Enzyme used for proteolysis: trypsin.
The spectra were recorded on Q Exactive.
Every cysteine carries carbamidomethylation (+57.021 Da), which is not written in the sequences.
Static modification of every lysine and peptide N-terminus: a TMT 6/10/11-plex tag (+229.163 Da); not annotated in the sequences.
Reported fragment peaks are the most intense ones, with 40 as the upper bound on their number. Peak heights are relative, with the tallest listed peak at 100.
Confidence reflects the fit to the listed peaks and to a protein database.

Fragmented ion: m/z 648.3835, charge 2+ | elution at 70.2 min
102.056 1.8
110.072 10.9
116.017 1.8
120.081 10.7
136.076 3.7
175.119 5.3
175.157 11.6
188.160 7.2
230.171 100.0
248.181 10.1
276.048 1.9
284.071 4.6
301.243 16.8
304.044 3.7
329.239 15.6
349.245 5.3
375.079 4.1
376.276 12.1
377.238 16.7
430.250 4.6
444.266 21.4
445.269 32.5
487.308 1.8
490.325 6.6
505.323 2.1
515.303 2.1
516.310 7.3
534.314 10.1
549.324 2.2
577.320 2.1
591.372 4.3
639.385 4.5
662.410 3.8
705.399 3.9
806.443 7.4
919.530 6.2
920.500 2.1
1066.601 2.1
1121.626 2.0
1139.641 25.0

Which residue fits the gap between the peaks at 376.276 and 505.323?
Delta = 129.047; match: glutamate (E) (residue mass 129.043).

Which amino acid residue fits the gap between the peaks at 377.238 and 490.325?
The distance between the peaks is 113.087, which fits the residue mass of leucine or isoleucine (L/I), 113.084.

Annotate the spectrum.
m/z 102.056: imm. E
m/z 120.081: imm. F
m/z 230.171: intact tag
m/z 349.245: a1
m/z 376.276: y1
m/z 377.238: b1
m/z 487.308: y2-H2O
m/z 490.325: b2
m/z 505.323: y2
m/z 591.372: b3
m/z 639.385: p-H2O^2
m/z 662.410: b4
m/z 705.399: y4
m/z 806.443: y5
m/z 919.530: y6
m/z 920.500: b6

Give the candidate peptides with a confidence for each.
{"FLTAEEK": 0.99}

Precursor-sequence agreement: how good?
The computed m/z is 648.3842; the error is therefore -1.1 ppm.

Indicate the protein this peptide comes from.
Hemoglobin subunit beta-A/B (HBB, P07412), residues 2 to 8.